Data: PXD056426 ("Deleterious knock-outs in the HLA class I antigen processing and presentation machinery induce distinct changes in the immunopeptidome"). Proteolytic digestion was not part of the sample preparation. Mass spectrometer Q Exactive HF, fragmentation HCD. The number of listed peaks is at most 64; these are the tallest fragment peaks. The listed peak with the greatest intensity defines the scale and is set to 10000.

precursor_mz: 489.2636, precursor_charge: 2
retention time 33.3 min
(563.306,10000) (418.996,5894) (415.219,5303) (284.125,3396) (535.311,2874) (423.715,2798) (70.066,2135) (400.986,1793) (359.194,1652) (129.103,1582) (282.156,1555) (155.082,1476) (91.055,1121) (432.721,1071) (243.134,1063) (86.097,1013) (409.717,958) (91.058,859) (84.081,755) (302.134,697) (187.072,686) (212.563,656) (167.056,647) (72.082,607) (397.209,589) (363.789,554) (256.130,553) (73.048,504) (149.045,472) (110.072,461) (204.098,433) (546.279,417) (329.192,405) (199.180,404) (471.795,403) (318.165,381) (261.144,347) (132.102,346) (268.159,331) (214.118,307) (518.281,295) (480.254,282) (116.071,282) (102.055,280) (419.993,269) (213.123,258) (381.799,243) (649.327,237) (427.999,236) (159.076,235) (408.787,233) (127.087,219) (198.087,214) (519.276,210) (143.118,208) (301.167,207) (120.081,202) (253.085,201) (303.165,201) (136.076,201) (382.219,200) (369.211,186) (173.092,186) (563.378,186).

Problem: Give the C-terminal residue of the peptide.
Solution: The residue is leucine or isoleucine (L/I).

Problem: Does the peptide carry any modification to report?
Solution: No, nothing to report.

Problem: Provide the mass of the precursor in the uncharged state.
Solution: 976.513 Da, calculated as (m/z − 1.00728) × 2.

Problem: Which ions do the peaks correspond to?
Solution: b5 (563.306) | y4 (415.219) | int(PGE) (284.125) | a5 (535.311) | b8²⁺ (423.715) | immonium P (70.066) | b7²⁺ (359.194) | b5²⁺ (282.156) | int(PG) (155.082) | y2-H2O (243.134) | immonium L/I (86.097) | int(GE) (187.072) | y4-H2O (397.209) | immonium H (110.072) | b5-NH3 (546.279) | b3 (329.192) | y3 (318.165) | y2 (261.144) | y1 (132.102) | precursor-H2O²⁺ (480.254) | immonium E (102.055) | y6 (649.327) | int(GE-CO) (159.076) | int(PG-CO) (127.087) | int(AT) (173.092)

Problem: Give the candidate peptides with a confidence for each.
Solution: RATPHPGEL, probability 0.99

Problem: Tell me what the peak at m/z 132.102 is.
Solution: m/z 132.102 represents y1, namely the last residue (L), charge 1+.

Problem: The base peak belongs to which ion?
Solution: m/z 563.306: b5, the first 5 residues (RATPH), charge 1+.